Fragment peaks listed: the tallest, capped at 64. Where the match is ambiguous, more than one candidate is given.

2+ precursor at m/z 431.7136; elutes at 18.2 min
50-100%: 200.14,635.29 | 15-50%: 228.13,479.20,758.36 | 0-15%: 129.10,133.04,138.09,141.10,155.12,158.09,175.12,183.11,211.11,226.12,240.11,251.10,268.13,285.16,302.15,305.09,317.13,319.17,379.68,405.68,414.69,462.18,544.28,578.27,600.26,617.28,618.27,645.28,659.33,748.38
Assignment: NLGVC(+57.02)GSR
Match confidence: 99%
Molecular formula: C33H59N13O12S
Theoretical neutral mass: 861.4127 Da
Error: -0.0 ppm
Matched intensity: 79%
Neutral mass: 861.413 Da
Identified fragments: 175.12 = y1; 319.17 = y3; 479.20 = y4; 240.11 = y4²⁺; 578.27 = y5; 635.29 = y6; 748.38 = y7; 228.13 = b2; 285.16 = b3; 158.09 = y1-NH3; 302.15 = y3-NH3; 462.18 = y4-NH3; 617.28 = y6-H2O; 618.27 = y6-NH3; 211.11 = b2-NH3; 268.13 = b3-NH3; 200.14 = a2; 305.09 = C(+57.02)GS internal; 317.13 = GVC(+57.02) internal; 133.04 = C(cam) immonium

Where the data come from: Recorded for this sample: run type: standard. Tandem mass spectra were obtained by HCD. Source: synthetic peptides.